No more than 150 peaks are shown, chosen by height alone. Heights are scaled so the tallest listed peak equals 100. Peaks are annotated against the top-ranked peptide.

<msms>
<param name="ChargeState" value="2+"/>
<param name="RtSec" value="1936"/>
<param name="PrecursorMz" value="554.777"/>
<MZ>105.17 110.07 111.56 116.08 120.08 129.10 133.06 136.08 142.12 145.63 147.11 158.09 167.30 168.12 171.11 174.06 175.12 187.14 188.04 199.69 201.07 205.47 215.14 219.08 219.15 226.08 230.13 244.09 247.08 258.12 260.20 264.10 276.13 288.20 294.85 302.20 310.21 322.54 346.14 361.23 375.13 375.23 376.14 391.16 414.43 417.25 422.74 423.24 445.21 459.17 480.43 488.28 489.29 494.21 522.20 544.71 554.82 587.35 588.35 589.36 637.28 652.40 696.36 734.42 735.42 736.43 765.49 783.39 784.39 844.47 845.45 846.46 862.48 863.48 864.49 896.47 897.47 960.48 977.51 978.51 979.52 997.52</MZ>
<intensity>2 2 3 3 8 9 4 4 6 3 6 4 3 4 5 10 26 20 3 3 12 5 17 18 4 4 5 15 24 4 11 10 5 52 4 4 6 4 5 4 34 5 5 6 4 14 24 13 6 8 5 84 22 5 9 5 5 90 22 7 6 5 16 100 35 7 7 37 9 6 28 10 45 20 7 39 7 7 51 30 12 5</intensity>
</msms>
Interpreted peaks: 120.08 immonium F; 158.09 y1-NH3+; 171.11 int VA; 175.12 y1+; 219.08 a2+; 244.09 int DQ; 247.08 b2+; 276.13 int QF; 288.20 y2+; 375.13 b3+; 376.14 b3+ isotope; 391.16 int DQF; 417.25 y3+; 422.74 y7-H2O++; 423.24 y7-H2O++ isotope; 488.28 y4+; 489.29 y4+ isotope; 494.21 a4+; 522.20 b4+; 587.35 y5+; 588.35 y5+ isotope; 589.36 y5+ 2nd isotope; 734.42 y6+; 735.42 y6+ isotope; 736.43 y6+ 2nd isotope; 844.47 y7-H2O+; 845.45 y7-NH3+; 846.46 y7-NH3+ isotope; 862.48 y7+; 863.48 y7+ isotope; 864.49 y7+ 2nd isotope; 960.48 y8-NH3+; 977.51 y8+; 978.51 y8+ isotope; 979.52 y8+ 2nd isotope
Top hit: MDQFVAEIR
Match confidence: firm, 99%
Mods: none
Chemical formula: C48H77N13O15S
Theoretical neutral mass: 1107.5383 Da
Backbone bonds with an ion: 8 of 8
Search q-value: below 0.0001
Species: Flavobacterium johnsoniae
Neutral mass: 1107.539 Da

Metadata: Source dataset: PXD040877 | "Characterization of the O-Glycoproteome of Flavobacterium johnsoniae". Source species: Flavobacterium johnsoniae UW101. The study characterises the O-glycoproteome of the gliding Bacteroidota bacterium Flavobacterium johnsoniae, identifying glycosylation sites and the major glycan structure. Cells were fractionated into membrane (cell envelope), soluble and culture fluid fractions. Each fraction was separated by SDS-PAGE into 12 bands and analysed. Sample details: strain: UW101; extract: SDS-PAGE gel bands, trypsin digest. Proteins were cut into peptides with trypsin. MS instrument: Orbitrap Fusion Lumos.